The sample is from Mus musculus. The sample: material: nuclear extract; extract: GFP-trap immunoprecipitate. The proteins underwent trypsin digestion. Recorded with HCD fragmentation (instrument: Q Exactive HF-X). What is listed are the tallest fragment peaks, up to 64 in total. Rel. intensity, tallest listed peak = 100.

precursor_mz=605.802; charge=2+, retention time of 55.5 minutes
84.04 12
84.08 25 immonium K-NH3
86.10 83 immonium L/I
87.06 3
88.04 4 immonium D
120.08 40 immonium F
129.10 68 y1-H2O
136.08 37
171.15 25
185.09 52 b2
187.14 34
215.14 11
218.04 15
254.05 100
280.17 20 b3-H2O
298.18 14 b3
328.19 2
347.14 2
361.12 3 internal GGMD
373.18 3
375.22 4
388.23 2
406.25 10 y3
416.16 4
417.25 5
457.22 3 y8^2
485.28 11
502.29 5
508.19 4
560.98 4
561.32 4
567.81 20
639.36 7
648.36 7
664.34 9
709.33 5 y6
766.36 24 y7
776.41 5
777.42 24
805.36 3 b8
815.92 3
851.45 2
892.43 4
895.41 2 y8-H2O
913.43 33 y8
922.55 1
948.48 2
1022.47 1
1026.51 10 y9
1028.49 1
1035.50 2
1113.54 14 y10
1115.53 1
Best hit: PSIFGGMDMKK - 99%
Modified residues: none
Elemental formula: C53H87N13O15S2
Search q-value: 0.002
Observed mass: 1209.589 Da
Termini: one end was not made by the enzyme